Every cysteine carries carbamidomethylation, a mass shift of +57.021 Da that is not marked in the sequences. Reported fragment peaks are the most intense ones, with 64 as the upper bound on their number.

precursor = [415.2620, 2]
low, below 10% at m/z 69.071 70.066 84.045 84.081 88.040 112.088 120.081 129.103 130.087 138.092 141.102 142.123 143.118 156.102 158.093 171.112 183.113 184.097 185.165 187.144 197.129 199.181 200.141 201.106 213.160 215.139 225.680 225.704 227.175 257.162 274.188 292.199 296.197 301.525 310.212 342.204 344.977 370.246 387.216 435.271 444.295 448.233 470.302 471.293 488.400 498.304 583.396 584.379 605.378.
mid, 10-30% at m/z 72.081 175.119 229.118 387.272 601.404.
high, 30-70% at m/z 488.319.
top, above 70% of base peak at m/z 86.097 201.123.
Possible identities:
  DLITLVR | 0.99
PTMs: none | Formula: C37H68N10O11 | Calculated mass: 828.5069 Da | Precursor error: +3.1 ppm | Bond coverage: 5 of 6 | Precursor neutral mass: 828.509 Da | Order taken from the database: D1-L2
What each peak is: a2 (201.123), imm L/I (86.097), y4 (488.319), y5 (601.404), b2 (229.118), y1 (175.119), y3 (387.272), imm V (72.081), y2-NH3 (257.162), int IT (215.139), y2 (274.188), int IT-CO (187.144), y1-NH3 (158.093), int LI-CO (199.181), y5-H2O (583.396), a1 (88.040), int LV (213.160), int IT-H2O (197.129), y3-NH3 (370.246), y4-NH3 (471.293), int LV-CO (185.165), int LI (227.175), y5-H2O^2 (292.199), y5-NH3 (584.379), b3 (342.204), imm R-NH3 (112.088)

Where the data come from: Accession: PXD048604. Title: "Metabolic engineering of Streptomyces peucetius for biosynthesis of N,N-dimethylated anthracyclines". organism=Streptomyces peucetius subsp. caesius. The digest was prepared with trypsin. Instrument and fragmentation method: Q Exactive HF, HCD.